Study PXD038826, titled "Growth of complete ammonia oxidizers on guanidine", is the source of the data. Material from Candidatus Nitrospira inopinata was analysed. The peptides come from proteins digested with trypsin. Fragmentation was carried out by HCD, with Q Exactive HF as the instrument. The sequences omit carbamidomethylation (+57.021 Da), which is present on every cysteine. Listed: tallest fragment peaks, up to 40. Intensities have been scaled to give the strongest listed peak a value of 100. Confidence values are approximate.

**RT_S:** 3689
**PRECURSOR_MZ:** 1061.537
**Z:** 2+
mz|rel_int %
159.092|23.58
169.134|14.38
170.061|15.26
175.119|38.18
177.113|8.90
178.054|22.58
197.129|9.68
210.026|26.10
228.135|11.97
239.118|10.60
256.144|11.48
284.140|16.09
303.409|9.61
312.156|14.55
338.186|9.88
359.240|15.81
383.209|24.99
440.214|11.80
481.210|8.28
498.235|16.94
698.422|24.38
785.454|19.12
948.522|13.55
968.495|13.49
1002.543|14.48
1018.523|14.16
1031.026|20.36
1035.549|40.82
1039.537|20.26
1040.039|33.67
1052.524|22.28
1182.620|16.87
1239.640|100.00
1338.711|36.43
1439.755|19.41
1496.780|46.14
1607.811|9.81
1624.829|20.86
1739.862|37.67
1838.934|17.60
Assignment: WPVDQGTVGFSYSPIEALR
ID confidence: confident, 99%
Other contenders: none close
Modified residues: none | Chemical formula: C98H144N24O29 | Calculated mass: 2121.0531 Da | Intensity explained: 75% | Bonds covered: 15 of 18 | From protein: Putative Vitamin B12 transporter BtuB (NITINOP_2550, A0A0S4L0I7) | Residues: 582-600 | Organism: Candidatus Nitrospira | Measured neutral mass: 2121.059 Da | Order not shown by the fragments: P14-E16, A17-L18
Assigned peaks: imm. W at 159.092 | int(PV-CO) at 169.134 | y1 at 175.119 | int(PV) at 197.129 | a2 at 256.144 | b2 at 284.140 | int(PVD) at 312.156 | y3 at 359.240 | b3 at 383.209 | int(PVDQ) at 440.214 | b4 at 498.235 | y6 at 698.422 | y7 at 785.454 | y8 at 948.522 | y18^2+ at 968.495 | y9-NH3 at 1018.523 | y9 at 1035.549 | p-H2O^2+ at 1052.524 | y10 at 1182.620 | y11 at 1239.640 | y12 at 1338.711 | y13 at 1439.755 | y14 at 1496.780 | y15-NH3 at 1607.811 | y15 at 1624.829 | y16 at 1739.862 | y17 at 1838.934